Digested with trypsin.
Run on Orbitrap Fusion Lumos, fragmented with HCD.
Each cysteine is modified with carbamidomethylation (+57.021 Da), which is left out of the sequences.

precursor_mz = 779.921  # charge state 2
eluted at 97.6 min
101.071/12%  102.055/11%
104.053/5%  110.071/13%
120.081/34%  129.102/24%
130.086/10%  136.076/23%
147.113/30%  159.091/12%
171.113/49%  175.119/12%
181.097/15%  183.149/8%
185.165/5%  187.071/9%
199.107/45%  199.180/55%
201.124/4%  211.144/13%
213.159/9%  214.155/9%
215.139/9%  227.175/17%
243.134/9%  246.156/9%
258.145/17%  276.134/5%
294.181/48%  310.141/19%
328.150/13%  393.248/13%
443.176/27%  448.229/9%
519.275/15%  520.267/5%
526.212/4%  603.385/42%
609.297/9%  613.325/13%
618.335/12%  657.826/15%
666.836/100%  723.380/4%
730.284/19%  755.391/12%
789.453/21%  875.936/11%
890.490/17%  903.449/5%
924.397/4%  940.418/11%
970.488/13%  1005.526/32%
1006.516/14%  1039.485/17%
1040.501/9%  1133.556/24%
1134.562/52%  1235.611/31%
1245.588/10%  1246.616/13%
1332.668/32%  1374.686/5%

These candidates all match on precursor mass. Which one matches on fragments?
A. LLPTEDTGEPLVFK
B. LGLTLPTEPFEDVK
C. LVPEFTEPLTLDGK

Option A. Number of matched b and y ions: 13 for A, 3 for B and 3 for C.

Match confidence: firm, 99%
What each peak is: 102.055 is Imm-E | 120.081 is Imm-F | 129.102 is y1-H2O+ | 130.086 is y1-NH3+ | 147.113 is y1+ | 171.113 is int PT-CO | 181.097 is int PT-H2O | 183.149 is int LP-CO | 185.165 is int LV-CO | 187.071 is int GE | 199.107 is int PT | 199.180 is a2+ | 211.144 is int LP | 213.159 is int LV | 227.175 is b2+ | 294.181 is y2+ | 310.141 is int PTE-H2O | 328.150 is int PTE | 393.248 is y3+ | 443.176 is int PTED | 603.385 is y5+ | 609.297 is y11-H2O++ | 657.826 is y12-H2O++ | 666.836 is y12++ | 723.380 is y13++ | 789.453 is y7+ | 890.490 is y8+ | 1005.526 is y9+ | 1134.562 is y10+ | 1235.611 is y11+ | 1332.668 is y12+
Apparently also in the isolation window: SGLEEATFQQIYSQHVALCR, charge 3, m/z 779.71; its peaks: 175.119 is y1+ | 258.145 is b3+ | 618.335 is y5+ | 755.391 is y6+ | 970.488 is y8+ | 1133.556 is y9+ | 1374.686 is y11+